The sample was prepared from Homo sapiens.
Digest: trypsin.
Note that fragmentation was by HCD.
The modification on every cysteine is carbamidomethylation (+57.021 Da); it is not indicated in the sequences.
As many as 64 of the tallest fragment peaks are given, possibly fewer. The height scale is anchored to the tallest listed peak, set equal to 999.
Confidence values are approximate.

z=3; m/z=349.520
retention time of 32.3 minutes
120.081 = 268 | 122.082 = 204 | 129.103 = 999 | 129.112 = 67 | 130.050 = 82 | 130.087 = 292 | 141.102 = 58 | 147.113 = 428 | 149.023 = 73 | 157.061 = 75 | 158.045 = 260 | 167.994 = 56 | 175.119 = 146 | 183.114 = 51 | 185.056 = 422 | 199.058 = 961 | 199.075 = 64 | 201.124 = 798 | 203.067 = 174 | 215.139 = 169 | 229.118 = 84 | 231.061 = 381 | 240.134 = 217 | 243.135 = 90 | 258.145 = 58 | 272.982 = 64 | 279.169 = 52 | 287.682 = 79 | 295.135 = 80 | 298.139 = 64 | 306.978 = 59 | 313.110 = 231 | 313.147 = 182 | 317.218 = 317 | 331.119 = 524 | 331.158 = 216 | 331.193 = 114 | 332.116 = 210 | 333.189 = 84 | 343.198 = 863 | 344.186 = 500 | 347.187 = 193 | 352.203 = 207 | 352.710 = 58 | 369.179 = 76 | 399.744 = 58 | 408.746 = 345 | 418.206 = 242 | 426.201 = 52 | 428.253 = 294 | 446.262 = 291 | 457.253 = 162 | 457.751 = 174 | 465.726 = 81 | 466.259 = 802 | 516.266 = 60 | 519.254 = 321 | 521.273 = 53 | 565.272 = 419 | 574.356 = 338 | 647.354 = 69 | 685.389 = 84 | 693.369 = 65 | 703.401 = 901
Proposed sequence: N[Deamidated]DIEKEGIK, 99%
PTMs: deamidation on N1; Calculated monoisotopic mass: 1045.5292 Da; Explained intensity: 56%; Backbone bonds with an ion: 7 of 8; Source protein: mRNA-capping enzyme (RNGTT, O60942); Position in protein: 77-85; Taxon: Homo sapiens; Observed mass: 1045.538 Da
Peak labels:
120.081 = 268 = unknown | 122.082 = 204 = unknown | 129.103 = 999 = y1-H2O | 129.112 = 67 = unknown | 130.050 = 82 = unknown | 130.087 = 292 = y1-NH3 | 141.102 = 58 = unknown | 147.113 = 428 = y1 | 149.023 = 73 = unknown | 157.061 = 75 = unknown | 158.045 = 260 = unknown | 167.994 = 56 = unknown | 175.119 = 146 = unknown | 183.114 = 51 = unknown | 185.056 = 422 = unknown | 199.058 = 961 = unknown | 199.075 = 64 = unknown | 201.124 = 798 = int DI-CO | 203.067 = 174 = a2 | 215.139 = 169 = int IE-CO | 229.118 = 84 = int DI | 231.061 = 381 = b2 | 240.134 = 217 = int EK-H2O | 243.135 = 90 = int IE | 258.145 = 58 = int EK | 272.982 = 64 = unknown | 279.169 = 52 = y5-NH3^2+ | 287.682 = 79 = y5^2+ | 295.135 = 80 = unknown | 298.139 = 64 = unknown | 306.978 = 59 = unknown | 313.110 = 231 = unknown | 313.147 = 182 = unknown | 317.218 = 317 = y3 | 331.119 = 524 = unknown | 331.158 = 216 = unknown | 331.193 = 114 = unknown | 332.116 = 210 = unknown | 333.189 = 84 = unknown | 343.198 = 863 = y6-H2O^2+ | 344.186 = 500 = unknown | 347.187 = 193 = unknown | 352.203 = 207 = y6^2+ | 352.710 = 58 = unknown | 369.179 = 76 = unknown | 399.744 = 58 = y7-H2O^2+ | 408.746 = 345 = y7^2+ | 418.206 = 242 = unknown | 426.201 = 52 = unknown | 428.253 = 294 = y4-H2O | 446.262 = 291 = y4 | 457.253 = 162 = y8-H2O^2+ | 457.751 = 174 = y8-NH3^2+ | 465.726 = 81 = unknown | 466.259 = 802 = y8^2+ | 516.266 = 60 = unknown | 519.254 = 321 = unknown | 521.273 = 53 = unknown | 565.272 = 419 = unknown | 574.356 = 338 = y5 | 647.354 = 69 = unknown | 685.389 = 84 = y6-H2O | 693.369 = 65 = unknown | 703.401 = 901 = y6